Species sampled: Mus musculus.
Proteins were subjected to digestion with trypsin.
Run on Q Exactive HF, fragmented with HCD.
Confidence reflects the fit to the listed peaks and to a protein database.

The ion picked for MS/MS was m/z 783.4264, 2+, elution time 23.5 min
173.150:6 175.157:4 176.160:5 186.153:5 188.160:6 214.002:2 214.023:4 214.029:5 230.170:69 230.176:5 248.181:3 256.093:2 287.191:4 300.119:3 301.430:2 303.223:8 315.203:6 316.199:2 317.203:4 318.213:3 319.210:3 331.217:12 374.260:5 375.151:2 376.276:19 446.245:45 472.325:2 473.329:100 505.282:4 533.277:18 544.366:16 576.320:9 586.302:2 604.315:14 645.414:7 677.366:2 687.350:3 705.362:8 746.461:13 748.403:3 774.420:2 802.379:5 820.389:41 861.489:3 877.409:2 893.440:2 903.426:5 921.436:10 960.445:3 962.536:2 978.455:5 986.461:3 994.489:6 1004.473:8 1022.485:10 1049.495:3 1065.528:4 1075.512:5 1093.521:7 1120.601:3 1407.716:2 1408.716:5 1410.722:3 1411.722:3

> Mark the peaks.
376.276 y1 +K[+229.1629], 473.329 y2 +P, 544.366 y3 +A, 645.414 y4 +T, 746.461 y5 +T, 861.489 y6 +D, 962.536 y7 +T, 1120.601 y9 +SA, 331.217 b1 +[+229.1629]-T, 446.245 b2 +D, 533.277 b3 +S, 604.315 b4 +A, 705.362 b5 +T, 820.389 b6 +D, 921.436 b7 +T, 1022.485 b8 +T, 1093.521 b9 +A, 586.302 b4-18, 687.350 b5-18, 802.379 b6-18, 903.426 b7-18, 1004.473 b8-18, 1075.512 b9-18, 303.223 a1, 505.282 a3, 576.320 a4, 677.366 a5, 893.440 a7, 994.489 a8, 1065.528 a9, 774.420 precursor-18^2, 375.151 DSAT internal, 230.170 cleaved tag

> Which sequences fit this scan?
[+229.1629]-TDSATDTTAPK[+229.1629] - secure, 99%

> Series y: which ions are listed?
y1, y2, y3, y4, y5, y6, y7 and y9.